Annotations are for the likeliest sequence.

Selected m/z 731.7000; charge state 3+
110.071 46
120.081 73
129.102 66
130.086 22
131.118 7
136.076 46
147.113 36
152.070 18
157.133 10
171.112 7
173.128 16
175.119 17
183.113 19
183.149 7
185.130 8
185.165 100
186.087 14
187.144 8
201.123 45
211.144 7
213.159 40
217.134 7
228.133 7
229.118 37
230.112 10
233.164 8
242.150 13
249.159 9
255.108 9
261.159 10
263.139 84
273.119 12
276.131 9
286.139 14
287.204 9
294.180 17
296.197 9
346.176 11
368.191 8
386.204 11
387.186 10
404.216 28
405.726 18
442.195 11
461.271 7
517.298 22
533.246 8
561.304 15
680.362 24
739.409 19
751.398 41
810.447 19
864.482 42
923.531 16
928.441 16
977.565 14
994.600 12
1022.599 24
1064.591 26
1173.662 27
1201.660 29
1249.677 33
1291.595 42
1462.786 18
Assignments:
120.081	Imm-F
129.102	y1-H2O
110.071	Imm-H
136.076	Imm-Y
201.123	a2
1291.595	y10
229.118	b2
147.113	y1
130.086	y1-NH3
294.180	y2
928.441	y7
286.139	int DLG
386.204	b7-H2O²⁺
533.246	y8²⁺
First choice: LDLGDFKLPEHLNDEYFK
Confidence: 0.90
Precursor error: -0.4 ppm
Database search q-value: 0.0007
Source protein: Large ribosomal subunit protein eL6 (LOC118274995, A0A2H1V5B6)
Residues: 178-195
Neutral mass: 2192.078 Da
Residues the ladder does not order: L1-D2, L3-L8, P9-E10, L12-Y16

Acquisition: Species in the dataset: Spodoptera frugiperda and Trichoplusia ni. Conditions of this sample: strain: Sf21; material: cells; extract: tryptic peptides, high pH reversed-phase prefractionated; method: MaxQuant Andromeda peak list, HCD FTMS. Enzyme used for proteolysis: trypsin. Note that fragments of known charge are reported as if singly charged.